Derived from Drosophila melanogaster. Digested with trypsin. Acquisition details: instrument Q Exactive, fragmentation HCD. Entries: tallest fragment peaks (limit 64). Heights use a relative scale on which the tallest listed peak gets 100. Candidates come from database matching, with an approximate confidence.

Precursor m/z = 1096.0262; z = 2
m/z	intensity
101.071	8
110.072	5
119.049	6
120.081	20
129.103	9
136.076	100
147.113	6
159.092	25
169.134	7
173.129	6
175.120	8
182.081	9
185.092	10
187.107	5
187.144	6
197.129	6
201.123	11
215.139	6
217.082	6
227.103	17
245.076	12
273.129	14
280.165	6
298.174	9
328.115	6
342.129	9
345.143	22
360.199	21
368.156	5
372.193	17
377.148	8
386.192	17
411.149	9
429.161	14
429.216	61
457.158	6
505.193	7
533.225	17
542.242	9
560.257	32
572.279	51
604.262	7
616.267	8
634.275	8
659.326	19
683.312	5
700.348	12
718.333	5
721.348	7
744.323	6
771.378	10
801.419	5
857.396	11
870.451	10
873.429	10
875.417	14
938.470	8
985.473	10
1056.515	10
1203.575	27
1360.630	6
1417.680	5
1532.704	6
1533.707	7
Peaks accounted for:
m/z 175.120: y1
m/z 360.199: y3
m/z 572.279: y5
m/z 700.348: y6
m/z 771.378: y7
m/z 870.451: y8
m/z 985.473: y9
m/z 1056.515: y10
m/z 1203.575: y11
m/z 1417.680: y13
m/z 1532.704: y14
m/z 273.129: b2
m/z 372.193: b3
m/z 429.216: b4
m/z 560.257: b5
m/z 659.326: b6
m/z 875.417: b8
m/z 683.312: y6-17
m/z 873.429: y16-17^2
m/z 542.242: b5-18
m/z 857.396: b8-18
m/z 187.144: internal-TI-28
m/z 197.129: internal-TI-18
m/z 215.139: internal-TI
m/z 217.082: internal-DT
m/z 101.071: immonium Q
m/z 120.081: immonium F
m/z 1533.707: y14 isotope
Top candidate: [Formyl]-MLVGMVDTIFADVAQPDQGR, probability 0.90
Mods: formylation on the N-terminus | Chemical formula: C94H151N25O31S2 | Precursor mass error: -3.2 ppm | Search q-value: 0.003 | From protein: rRNA 2'-O-methyltransferase fibrillarin (Fib, Q9W1V3) | Position in protein: 250-269 | Species: Drosophila melanogaster | Precursor neutral mass: 2190.038 Da | Residues whose order the peaks leave open: M1-L2, P16-D17, Q18-G19